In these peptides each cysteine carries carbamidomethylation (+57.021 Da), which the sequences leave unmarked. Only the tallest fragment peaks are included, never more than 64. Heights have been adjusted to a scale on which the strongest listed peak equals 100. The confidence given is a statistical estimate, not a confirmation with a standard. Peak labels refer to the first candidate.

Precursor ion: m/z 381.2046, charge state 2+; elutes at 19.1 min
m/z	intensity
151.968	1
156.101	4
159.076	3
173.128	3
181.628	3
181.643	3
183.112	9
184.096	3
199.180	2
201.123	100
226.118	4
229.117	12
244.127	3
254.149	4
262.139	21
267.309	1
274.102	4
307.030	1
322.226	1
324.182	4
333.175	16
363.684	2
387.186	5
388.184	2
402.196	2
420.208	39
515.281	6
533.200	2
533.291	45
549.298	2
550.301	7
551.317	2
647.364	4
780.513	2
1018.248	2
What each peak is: a2 at 201.123, y5 at 533.291, y4 at 420.208, y2 at 262.139, y3 at 333.175, b2 at 229.117, y5-H2O at 515.281, LSAD internal at 387.186, SAD internal at 274.102, y2-H2O at 244.127, SA internal at 159.076, y4-H2O at 402.196
Proposed peptides:
1) DLLSADK: 0.98
PTMs: none
Elemental formula: C32H56N8O13
Monoisotopic mass: 760.3967 Da
Bonds covered: 4 of 6

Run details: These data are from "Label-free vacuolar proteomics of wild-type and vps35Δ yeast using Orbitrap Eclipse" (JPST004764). Sample from Saccharomyces cerevisiae. Experimental condition: strain: BY4741; material: isolated vacuoles; genotype: vps35 deletion; time: stationary phase. Protease: trypsin. MS2 spectra: HCD, acquired on Orbitrap Eclipse.